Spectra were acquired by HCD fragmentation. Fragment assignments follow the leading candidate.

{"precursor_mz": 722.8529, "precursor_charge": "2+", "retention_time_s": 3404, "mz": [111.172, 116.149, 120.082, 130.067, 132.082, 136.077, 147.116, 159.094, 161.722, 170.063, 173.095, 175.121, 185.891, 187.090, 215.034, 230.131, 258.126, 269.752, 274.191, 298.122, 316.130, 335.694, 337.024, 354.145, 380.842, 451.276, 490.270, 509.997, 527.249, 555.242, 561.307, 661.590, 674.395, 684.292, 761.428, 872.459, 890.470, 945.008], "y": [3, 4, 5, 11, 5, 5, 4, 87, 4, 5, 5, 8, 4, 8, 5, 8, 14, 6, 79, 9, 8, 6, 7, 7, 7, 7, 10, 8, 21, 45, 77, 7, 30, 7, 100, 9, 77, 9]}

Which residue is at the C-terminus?
Arginine [R].

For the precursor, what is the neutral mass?
M = (m/z − 1.00728) × 2 = 1443.691 Da.

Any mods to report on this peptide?
Yes, this peptide has cyclisation to pyroglutamate on the N-terminus.

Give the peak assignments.
175.121 (y1 +R) | 274.191 (y2 +V) | 490.270 (y4 +TD) | 561.307 (y5 +A) | 674.395 (y6 +I) | 761.428 (y7 +S) | 890.470 (y8 +E) | 298.122 (b2 +[-17.0265]-QW) | 555.242 (b4 +AW) | 684.292 (b5 +E) | 872.459 (y8-H2O) | 527.249 (a4) | 173.095 (internal AT) | 230.131 (internal WA-CO) | 258.126 (internal WA) | 159.094 (W immonium)

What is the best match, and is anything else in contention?
1) [-17.0265]-QWAWESIATDVR - 0.99

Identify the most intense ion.
Ion y7 is the peak at m/z 761.428: the last 7 residues (SIATDVR), charge 1+.

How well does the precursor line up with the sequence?
Referenced to the computed m/z of 722.8464, the error is +9.0 ppm.